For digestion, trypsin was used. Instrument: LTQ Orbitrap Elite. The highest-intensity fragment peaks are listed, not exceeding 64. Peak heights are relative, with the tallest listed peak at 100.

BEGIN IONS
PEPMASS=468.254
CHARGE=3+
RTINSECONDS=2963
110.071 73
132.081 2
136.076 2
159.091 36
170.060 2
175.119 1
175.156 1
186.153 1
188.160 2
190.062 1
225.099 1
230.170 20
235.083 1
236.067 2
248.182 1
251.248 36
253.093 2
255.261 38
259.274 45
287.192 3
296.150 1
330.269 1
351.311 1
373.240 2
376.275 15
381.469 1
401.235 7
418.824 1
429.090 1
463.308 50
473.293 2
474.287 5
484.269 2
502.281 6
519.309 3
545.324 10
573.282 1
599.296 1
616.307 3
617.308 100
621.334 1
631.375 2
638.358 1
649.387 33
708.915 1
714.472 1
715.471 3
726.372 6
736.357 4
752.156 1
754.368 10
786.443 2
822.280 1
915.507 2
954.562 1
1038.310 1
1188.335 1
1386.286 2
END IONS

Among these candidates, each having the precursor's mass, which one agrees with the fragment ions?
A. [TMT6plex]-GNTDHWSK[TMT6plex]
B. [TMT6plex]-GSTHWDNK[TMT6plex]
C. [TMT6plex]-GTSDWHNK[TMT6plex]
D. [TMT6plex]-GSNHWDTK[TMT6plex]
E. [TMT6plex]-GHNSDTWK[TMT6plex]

A, which is [TMT6plex]-GNTDHWSK[TMT6plex].

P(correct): 0.99
Fragment ions: 110.071 imm. H | 159.091 imm. W | 225.099 int(DH-CO) | 230.170 intact tag | 253.093 int(DH) | 287.192 b1 | 373.240 a2 | 376.275 y1 | 401.235 b2 | 463.308 y2 | 474.287 a3 | 484.269 b3-H2O | 502.281 b3 | 599.296 b4-H2O | 617.308 b4 | 631.375 y3-H2O | 649.387 y3 | 726.372 a5 | 736.357 b5-H2O | 754.368 b5 | 786.443 y4